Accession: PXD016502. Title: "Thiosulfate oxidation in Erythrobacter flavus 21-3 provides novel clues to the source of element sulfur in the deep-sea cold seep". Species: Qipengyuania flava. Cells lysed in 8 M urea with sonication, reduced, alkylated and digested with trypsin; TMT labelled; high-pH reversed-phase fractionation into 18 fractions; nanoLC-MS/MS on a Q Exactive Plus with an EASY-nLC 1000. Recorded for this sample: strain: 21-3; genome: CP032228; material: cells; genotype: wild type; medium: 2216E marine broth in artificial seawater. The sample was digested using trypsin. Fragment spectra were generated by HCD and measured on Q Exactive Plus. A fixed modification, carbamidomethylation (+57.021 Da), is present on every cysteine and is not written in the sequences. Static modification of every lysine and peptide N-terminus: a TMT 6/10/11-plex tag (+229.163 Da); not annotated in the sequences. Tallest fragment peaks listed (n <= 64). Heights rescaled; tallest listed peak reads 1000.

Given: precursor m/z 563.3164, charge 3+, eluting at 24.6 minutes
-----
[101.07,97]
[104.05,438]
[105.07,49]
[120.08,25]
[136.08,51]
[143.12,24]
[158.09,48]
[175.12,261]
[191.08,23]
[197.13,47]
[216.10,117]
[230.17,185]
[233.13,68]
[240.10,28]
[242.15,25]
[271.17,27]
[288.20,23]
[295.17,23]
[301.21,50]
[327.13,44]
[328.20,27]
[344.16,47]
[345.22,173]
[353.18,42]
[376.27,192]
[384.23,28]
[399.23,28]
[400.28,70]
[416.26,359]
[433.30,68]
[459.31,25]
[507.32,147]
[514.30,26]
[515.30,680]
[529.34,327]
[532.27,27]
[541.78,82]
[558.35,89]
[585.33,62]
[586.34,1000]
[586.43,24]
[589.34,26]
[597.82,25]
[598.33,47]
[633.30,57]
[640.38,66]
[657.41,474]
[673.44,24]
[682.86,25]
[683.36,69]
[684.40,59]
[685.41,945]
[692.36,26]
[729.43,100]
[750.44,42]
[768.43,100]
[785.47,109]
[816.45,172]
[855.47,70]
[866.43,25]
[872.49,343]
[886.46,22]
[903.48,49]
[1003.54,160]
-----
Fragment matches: 175.12 (y1 +R), 288.20 (y2 +L), 345.22 (y3 +G), 416.26 (y4 +A), 529.34 (y5 +L), 657.41 (y6 +Q), 785.47 (y7 +Q), 872.49 (y8 +S), 1003.54 (y9 +M), 301.21 (b1 +A), 400.28 (b2 +V), 515.30 (b3 +D), 586.34 (b4 +A), 685.41 (b5 +V), 816.45 (b6 +M), 903.48 (b7 +S), 158.09 (y1-NH3), 271.17 (y2-NH3), 328.20 (y3-NH3), 399.23 (y4-NH3), 640.38 (y6-NH3), 768.43 (y7-NH3), 855.47 (y8-NH3), 558.35 (a4), 216.10 (int. SQ), 242.15 (int. QL), 344.16 (int. SQQ), 101.07 (immonium Q), 104.05 (immonium M), 230.17 (tag ion)
Leading candidate: AVDAVMSQQLAGLR (confidence 99%)
Mods: only the fixed ones; Calculated monoisotopic mass: 1686.9290 Da; Matched intensity: 80%; Backbone bonds with an ion: 13 of 13; Observed mass: 1686.927 Da